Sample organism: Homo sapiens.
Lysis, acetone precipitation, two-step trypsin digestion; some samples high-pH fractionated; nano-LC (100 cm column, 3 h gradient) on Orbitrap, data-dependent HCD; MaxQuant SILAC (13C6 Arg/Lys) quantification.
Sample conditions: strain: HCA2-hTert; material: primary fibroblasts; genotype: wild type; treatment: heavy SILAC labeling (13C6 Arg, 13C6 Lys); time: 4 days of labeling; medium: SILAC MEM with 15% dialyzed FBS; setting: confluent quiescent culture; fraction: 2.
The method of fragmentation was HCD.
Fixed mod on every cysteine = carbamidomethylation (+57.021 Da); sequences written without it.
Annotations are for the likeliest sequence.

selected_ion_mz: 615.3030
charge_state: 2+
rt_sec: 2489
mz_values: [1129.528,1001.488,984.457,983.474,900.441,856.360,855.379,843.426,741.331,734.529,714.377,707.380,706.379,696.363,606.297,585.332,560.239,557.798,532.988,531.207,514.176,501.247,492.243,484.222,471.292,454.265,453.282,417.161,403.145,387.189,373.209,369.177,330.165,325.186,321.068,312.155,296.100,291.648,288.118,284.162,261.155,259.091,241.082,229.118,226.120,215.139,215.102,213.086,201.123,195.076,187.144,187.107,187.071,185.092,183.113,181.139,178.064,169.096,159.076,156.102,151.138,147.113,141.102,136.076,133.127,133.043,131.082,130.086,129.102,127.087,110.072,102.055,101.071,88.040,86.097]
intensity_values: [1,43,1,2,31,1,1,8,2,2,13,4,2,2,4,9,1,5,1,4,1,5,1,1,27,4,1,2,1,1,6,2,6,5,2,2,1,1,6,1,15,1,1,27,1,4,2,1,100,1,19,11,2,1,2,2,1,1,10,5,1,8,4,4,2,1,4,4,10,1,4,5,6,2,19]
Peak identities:
86.097  Imm-L/I
88.040  a1
102.055  Imm-E
129.102  y1-H2O
130.086  y1-NH3
131.082  internal TG-CO
147.113  y1
159.076  internal TG
187.071  internal GE
187.144  internal IT-CO
201.123  a2
215.139  internal IT
229.118  b2
241.082  internal EE-H2O
259.091  internal EE
261.155  y2
288.118  internal TGE
312.155  b3-H2O
325.186  internal NPL
330.165  b3
369.177  b4-H2O
387.189  b4
417.161  internal TGEE
453.282  y4-H2O
454.265  y4-NH3
471.292  y4
492.243  y9-H2O++
501.247  y9++
585.332  y5
606.297  p-H2O++
696.363  y6-H2O
714.377  y6
843.426  y7
856.360  b8
900.441  y8
983.474  y9-H2O
984.457  y9-NH3
1001.488  y9
Proposed peptide: DITGEENPLNK (confidence 0.99)
Modified residues: none
Monoisotopic mass: 1228.5935 Da
Explained intensity: 82%
Species: Homo sapiens
Measured neutral mass: 1228.591 Da